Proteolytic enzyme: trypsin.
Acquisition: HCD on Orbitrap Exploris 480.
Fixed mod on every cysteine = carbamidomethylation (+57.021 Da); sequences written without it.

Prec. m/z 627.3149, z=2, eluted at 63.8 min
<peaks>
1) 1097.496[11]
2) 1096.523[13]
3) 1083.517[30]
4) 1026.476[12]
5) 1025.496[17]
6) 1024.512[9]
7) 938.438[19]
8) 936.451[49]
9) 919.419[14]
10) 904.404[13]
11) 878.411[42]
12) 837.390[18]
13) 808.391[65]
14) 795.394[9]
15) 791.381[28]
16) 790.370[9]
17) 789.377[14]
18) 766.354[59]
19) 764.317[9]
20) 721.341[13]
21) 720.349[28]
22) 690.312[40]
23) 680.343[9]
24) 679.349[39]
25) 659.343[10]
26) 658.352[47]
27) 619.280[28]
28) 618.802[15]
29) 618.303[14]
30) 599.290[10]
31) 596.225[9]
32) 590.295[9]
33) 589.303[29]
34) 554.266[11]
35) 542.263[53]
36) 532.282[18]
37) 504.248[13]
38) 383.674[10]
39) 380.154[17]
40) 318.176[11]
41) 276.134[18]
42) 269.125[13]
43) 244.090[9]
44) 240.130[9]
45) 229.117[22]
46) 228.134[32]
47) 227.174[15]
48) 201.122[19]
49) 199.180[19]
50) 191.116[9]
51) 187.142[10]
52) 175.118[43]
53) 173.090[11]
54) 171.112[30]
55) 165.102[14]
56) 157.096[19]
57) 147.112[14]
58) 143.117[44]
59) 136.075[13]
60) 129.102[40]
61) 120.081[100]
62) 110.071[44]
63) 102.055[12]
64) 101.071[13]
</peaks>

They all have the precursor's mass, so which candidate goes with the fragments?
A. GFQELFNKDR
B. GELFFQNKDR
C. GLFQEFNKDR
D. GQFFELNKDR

C = GLFQEFNKDR. Number of matched b and y ions: 3 for A, 2 for B, 9 for C and 2 for D.

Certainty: 99%
Fragment annotation:
imm(F): 120.081
y6: 808.391
y8^2: 542.263
y7: 936.451
a2: 143.117
y1: 175.118
y5: 679.349
y8: 1083.517
b2: 171.112
y4: 532.282
parent-17^2: 618.802
y7-17: 919.419
imm(Q): 101.071
imm(E): 102.055
b3: 318.176
y9-17^2: 590.295
Likely interfering peptide: GVAFSAMGTAGQR (2+, m/z 626.81): b2 157.096, b3 228.134, y6 589.303, y8 791.381, y9 878.411, y11 1096.523